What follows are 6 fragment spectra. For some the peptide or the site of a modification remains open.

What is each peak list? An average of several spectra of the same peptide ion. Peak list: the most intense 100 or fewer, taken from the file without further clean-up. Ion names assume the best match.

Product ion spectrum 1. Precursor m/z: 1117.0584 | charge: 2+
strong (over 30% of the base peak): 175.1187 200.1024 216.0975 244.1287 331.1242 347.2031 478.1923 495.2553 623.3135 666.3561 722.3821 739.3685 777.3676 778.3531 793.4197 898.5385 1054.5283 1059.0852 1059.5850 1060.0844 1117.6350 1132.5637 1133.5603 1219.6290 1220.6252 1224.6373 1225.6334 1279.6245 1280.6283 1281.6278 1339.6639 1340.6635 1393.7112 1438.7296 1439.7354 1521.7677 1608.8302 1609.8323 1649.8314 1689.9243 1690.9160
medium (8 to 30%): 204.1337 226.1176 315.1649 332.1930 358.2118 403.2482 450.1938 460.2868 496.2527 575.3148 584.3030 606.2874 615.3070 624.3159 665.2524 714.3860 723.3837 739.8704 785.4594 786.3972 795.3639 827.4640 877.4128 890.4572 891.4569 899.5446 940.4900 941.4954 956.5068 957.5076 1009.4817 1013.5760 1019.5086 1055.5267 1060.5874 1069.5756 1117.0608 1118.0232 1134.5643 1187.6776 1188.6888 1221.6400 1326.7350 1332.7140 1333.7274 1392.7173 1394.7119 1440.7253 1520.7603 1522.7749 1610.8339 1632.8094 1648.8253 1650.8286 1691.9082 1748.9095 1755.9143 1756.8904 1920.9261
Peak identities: 175.1187 y1 +R; 347.2031 y3 +AT; 460.2868 y4 +I; 575.3148 y5 +D; 777.3676 y7 +SD; 890.4572 y8 +L; 1019.5086 y9 +Q[Deamidated]; 1133.5603 y10 +N; 1280.6283 y11 +F; 1393.7112 y12 +I; 1521.7677 y13 +Q; 1649.8314 y14 +Q; 1748.9095 y15 +V; 1920.9261 y17 +GD; 200.1024 b2 +AQ; 584.3030 b6; 1632.8094 y14-NH3; 1438.7296 b13-H2O; 1117.0608 precursor++; 891.4569 y8 M+1; 1134.5643 y10 M+1; 1281.6278 y11 M+1; 1394.7119 y12 M+1; 1439.7354 b13-H2O M+1; 1440.7253 b13-H2O M+2; 1522.7749 y13 M+1; 1650.8286 y14 M+1
Sequences that fit:
1. AQLGDVQQIFNQ[Deamidated]LSDDIATR (prob. 75%)
2. AQLGDVQQIFN[Deamidated]QLSDDIATR (prob. 25%)
Localization is not certain.

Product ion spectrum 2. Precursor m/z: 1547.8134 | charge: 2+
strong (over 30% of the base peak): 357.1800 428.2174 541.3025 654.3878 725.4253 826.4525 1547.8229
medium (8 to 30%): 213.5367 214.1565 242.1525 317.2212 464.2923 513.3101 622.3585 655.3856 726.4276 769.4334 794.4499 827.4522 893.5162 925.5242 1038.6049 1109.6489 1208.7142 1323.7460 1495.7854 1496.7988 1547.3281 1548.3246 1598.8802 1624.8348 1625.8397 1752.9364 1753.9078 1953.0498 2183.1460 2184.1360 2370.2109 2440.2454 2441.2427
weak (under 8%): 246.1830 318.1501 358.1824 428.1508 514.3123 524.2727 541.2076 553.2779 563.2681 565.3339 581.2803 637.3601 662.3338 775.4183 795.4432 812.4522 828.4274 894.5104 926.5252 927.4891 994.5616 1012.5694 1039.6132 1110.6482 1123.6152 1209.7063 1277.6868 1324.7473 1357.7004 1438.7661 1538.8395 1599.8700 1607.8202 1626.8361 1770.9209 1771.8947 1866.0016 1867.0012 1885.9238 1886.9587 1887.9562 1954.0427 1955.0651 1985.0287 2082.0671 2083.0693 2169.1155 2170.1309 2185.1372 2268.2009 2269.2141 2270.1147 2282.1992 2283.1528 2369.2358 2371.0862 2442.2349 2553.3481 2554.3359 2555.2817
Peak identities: 246.1830 y2 +VK; 317.2212 y3 +A; 464.2923 y4 +F; 565.3339 y5 +T; 622.3585 y6 +G; 769.4334 y7 +F; 826.4525 y8 +G; 925.5242 y9 +V; 1038.6049 y10 +L; 1109.6489 y11 +A; 1208.7142 y12 +V; 1323.7460 y13 +D; 1438.7661 y14 +D; 1495.7854 y15 +G; 1624.8348 y16 +E; 1752.9364 y17 +K; 1866.0016 y18 +L; 1953.0498 y19 +S; 2082.0671 y20 +E; 2183.1460 y21 +T; 2282.1992 y22 +V; 2369.2358 y23 +S; 2440.2454 y24 +A; 2553.3481 y25 +I; 1771.8947 b17; 1886.9587 b18 +D; 1607.8202 y16-NH3; 524.2727 b5-H2O; 637.3601 b6-H2O; 795.4432 b8-H2O; 1753.9078 b17-H2O; 1538.8395 precursor-H2O++; 1547.8229 precursor++; 827.4522 y8 M+1; 926.5252 y9 M+1; 1039.6132 y10 M+1; 1110.6482 y11 M+1; 1209.7063 y12 M+1; 1324.7473 y13 M+1; 1496.7988 y15 M+1; 1548.3246 precursor++ M+1; 1625.8397 y16 M+1; 1626.8361 y16 M+2; 1867.0012 y18 M+1; 1887.9562 b18 M+1; 1954.0427 y19 M+1; 1955.0651 y19 M+2; 2083.0693 y20 M+1; 2184.1360 y21 M+1; 2185.1372 y21 M+2; 2370.2109 y23 M+1; 2441.2427 y24 M+1; 2442.2349 y24 M+2; 2554.3359 y25 M+1
Sequences that fit:
1. [Carboxymethyl]-ALDAIIASVTESLKEGDDVALVGFGTFAVK (prob. 99%)
Modified residues: carboxymethylation on the N-terminus
Matched intensity: 49%

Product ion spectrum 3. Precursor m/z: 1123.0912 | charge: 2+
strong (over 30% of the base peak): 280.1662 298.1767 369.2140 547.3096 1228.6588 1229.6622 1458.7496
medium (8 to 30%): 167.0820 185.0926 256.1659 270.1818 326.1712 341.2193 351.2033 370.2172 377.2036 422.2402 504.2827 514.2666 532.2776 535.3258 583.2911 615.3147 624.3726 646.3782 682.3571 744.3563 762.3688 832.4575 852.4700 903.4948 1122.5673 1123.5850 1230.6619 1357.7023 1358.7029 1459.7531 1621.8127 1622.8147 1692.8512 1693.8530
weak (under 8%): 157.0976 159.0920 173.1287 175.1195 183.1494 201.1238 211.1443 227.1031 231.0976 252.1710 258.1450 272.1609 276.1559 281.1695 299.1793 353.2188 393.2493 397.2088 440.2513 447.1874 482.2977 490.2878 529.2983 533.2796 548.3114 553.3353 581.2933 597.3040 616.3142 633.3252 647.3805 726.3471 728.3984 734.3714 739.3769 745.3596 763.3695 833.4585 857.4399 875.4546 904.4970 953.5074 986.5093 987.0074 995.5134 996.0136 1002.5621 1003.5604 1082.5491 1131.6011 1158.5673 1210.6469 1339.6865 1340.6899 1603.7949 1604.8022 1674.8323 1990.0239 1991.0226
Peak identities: 276.1559 y2 +EK; 377.2036 y3 +T; 490.2878 y4 +L; 547.3096 y5 +G; 646.3782 y6 +V; 832.4575 y7 +W; 903.4948 y8 +A; 1002.5621 y9 +V; 1131.6011 y10 +E; 1228.6588 y11 +P; 1357.7023 y12 +E; 1458.7496 y13 +T; 1621.8127 y14 +Y; 1692.8512 y15 +A; 1990.0239 y18 +PSI; 995.5134 y18++; 256.1659 b2 +[Carbamyl]-VI; 353.2188 b3 +P; 440.2513 b4 +S; 553.3353 b5 +I; 624.3726 b6 +A; 258.1450 y2-H2O; 529.2983 y5-H2O; 1210.6469 y11-H2O; 1339.6865 y12-H2O; 1603.7949 y14-H2O; 1674.8323 y15-H2O; 986.5093 y18-H2O++; 422.2402 b4-H2O; 535.3258 b5-H2O; 157.0976 VG internal; 167.0820 PS-H2O internal; 173.1287 SI-CO internal; 183.1494 IP-CO internal; 185.0926 PS internal; 201.1238 SI internal; 211.1443 IP internal; 227.1031 EP internal; 231.0976 TE internal; 270.1818 VGL internal; 272.1609 SIA internal; 280.1662 IPS-H2O internal; 298.1767 IPS internal; 326.1712 PEV internal; 369.2140 PSIA internal; 397.2088 PEVA internal; 532.2776 PSIAY internal; 583.2911 PEVAW internal; 633.3252 PSIAYT internal; 682.3571 PEVAWV internal; 159.0920 immonium W; 281.1695 IPS-H2O internal M+1; 299.1793 IPS internal M+1; 370.2172 PSIA internal M+1; 533.2796 PSIAY internal M+1; 548.3114 y5 M+1; 647.3805 y6 M+1; 833.4585 y7 M+1; 904.4970 y8 M+1; 987.0074 y18-H2O++ M+1; 996.0136 y18++ M+1; 1003.5604 y9 M+1; 1229.6622 y11 M+1; 1230.6619 y11 M+2; 1340.6899 y12-H2O M+1; 1358.7029 y12 M+1; 1459.7531 y13 M+1; 1604.8022 y14-H2O M+1; 1622.8147 y14 M+1; 1693.8530 y15 M+1; 1991.0226 y18 M+1
Sequences that fit:
1. [Carbamyl]-VIPSIAYTEPEVAWVGLTEK (prob. 99%)
Modified residues: carbamylation on the N-terminus
Matched intensity: 84%

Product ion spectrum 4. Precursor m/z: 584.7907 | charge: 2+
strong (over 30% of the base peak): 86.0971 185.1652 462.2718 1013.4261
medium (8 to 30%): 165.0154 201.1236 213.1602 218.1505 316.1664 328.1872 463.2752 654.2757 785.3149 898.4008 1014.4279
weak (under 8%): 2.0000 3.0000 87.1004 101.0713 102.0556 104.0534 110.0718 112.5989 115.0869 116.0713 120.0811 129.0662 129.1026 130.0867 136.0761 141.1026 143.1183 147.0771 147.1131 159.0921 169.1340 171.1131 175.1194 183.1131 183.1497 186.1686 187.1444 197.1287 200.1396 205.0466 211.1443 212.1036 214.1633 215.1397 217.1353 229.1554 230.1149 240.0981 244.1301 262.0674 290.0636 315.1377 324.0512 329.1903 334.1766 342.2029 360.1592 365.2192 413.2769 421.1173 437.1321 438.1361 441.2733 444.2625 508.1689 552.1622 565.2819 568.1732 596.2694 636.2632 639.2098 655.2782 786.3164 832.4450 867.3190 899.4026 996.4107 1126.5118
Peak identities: 147.1131 y1 +K; 218.1505 y2 +A; 365.2192 y3 +F; 462.2718 y4 +P; 565.2819 y5 +C; 213.1602 b2 +VI; 328.1872 b3 +D; 441.2733 b4 +L; 129.1026 y1-H2O; 130.0867 y1-NH3; 200.1396 y2-H2O; 201.1236 y2-NH3; 444.2625 y4-H2O; 185.1652 a2; 413.2769 a4; 316.1664 PFA internal; 342.2029 IDL internal; 86.0971 immonium L/I; 104.0534 immonium M; 120.0811 immonium F; 87.1004 immonium L/I M+1; 186.1686 a2 M+1; 214.1633 b2 M+1; 329.1903 b3 M+1; 463.2752 y4 M+1
Sequences that fit:
1. VIDLM[Dioxidation]CPFAK (prob. 80%)
2. VIDLMC[Dioxidation]PFAK (prob. 20%)
Localization is not certain.

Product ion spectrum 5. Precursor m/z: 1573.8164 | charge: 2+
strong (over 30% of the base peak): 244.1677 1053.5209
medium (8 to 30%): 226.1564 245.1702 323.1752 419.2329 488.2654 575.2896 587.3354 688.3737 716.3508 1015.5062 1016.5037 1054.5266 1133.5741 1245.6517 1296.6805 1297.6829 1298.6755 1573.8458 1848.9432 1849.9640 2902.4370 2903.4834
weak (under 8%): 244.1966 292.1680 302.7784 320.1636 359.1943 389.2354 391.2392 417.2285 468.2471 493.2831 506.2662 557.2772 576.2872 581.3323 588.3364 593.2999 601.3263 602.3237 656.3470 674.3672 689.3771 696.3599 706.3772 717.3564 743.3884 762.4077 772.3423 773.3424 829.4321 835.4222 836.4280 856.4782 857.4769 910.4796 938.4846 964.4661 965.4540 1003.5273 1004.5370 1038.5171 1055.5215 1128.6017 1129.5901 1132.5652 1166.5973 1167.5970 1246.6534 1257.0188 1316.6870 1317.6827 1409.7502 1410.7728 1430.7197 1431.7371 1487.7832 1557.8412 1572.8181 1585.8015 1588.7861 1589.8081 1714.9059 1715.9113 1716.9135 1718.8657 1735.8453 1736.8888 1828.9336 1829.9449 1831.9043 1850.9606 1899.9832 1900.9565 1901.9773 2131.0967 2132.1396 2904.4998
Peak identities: 244.1677 y2 +PK; 359.1943 y3 +D; 601.3263 y5 +EL; 716.3508 y6 +D; 829.4321 y7 +I; 1015.5062 y9 +GE; 1128.6017 y10 +I; 1296.6805 y12 +PA; 1409.7502 y13 +L; 1714.9059 y16 +GTF; 1828.9336 y17 +N; 1899.9832 y18 +A; 419.2329 b3 +[Propionamide]-HPL; 2132.1396 b20; 2903.4834 b27; 226.1564 y2-H2O; 391.2392 a3; 1573.8458 precursor++; 468.2471 PAIGE internal; 581.3323 PAIGEI internal; 245.1702 y2 M+1; 602.3237 y5 M+1; 717.3564 y6 M+1; 1016.5037 y9 M+1; 1129.5901 y10 M+1; 1297.6829 y12 M+1; 1298.6755 y12 M+2; 1410.7728 y13 M+1; 1715.9113 y16 M+1; 1716.9135 y16 M+2; 1829.9449 y17 M+1; 1900.9565 y18 M+1; 1901.9773 y18 M+2; 2904.4998 b27 M+1
Sequences that fit:
1. [Propionamide]-HPLAVSSLEELANGTFLPAIGEIDELDPK (prob. 90%)
Modified residues: propionamide on the N-terminus
Matched intensity: 46%

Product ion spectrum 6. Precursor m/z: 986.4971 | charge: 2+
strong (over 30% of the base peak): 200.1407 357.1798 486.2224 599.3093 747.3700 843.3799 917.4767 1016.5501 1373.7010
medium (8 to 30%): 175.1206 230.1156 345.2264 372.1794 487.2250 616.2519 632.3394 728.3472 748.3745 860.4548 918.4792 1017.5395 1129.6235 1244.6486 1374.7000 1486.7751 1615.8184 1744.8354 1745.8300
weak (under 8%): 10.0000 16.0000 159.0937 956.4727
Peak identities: 175.1206 y1 +R; 345.2264 y3 +AV; 632.3394 y6 +ATD; 747.3700 y7 +D; 860.4548 y8 +I; 917.4767 y9 +G; 1016.5501 y10 +V; 1129.6235 y11 +I; 1244.6486 y12 +D; 1373.7010 y13 +E; 1486.7751 y14 +I; 1615.8184 y15 +E; 357.1798 b3 +[Carbamidomethyl]-VAE; 486.2224 b4 +E; 599.3093 b5 +I; 728.3472 b6 +E; 843.3799 b7 +D; 956.4727 b8 +I; 200.1407 a2; 372.1794 EEI internal; 487.2250 b4 M+1; 748.3745 y7 M+1; 918.4792 y9 M+1; 1017.5395 y10 M+1; 1374.7000 y13 M+1
Sequences that fit:
1. [Carbamidomethyl]-VAEEIEDIVGIDATDAVR (prob. 98%)
Modified residues: carbamidomethylation on the N-terminus
Matched intensity: 94%

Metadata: Sample from Escherichia coli. The experiment used HCD for fragmentation.